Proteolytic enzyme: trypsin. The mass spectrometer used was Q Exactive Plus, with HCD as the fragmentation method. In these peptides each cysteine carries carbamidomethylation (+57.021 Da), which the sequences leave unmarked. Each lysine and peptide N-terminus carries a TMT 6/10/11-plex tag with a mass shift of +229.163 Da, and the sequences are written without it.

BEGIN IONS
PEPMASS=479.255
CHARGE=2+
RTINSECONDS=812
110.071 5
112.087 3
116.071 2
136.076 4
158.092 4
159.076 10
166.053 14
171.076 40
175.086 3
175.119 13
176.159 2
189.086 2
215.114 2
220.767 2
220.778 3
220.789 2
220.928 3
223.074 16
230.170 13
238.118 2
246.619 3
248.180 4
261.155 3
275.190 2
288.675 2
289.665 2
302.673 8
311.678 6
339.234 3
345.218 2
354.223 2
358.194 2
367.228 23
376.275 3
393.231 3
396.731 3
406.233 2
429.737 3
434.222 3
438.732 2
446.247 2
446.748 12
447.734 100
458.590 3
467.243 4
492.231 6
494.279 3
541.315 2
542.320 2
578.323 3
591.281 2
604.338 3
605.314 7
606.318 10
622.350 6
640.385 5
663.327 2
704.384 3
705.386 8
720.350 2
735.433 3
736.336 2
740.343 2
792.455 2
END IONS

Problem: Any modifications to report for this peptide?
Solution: Yes, the peptide is modified: oxidation on M7.

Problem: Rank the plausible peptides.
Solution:
1. HPGTLGM[Oxidation] (prob. 90%)

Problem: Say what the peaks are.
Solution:
Imm-H 110.07
y2-CH4SO 159.08
y1 166.05
y2 223.07
intact tag 230.17
b4-H2O 2+ 302.67
b4 2+ 311.68
a1 339.23
b1 367.23
b6 2+ 396.73
y6 591.28
b4-H2O 604.34
b4 622.35
b5 735.43
b6 792.46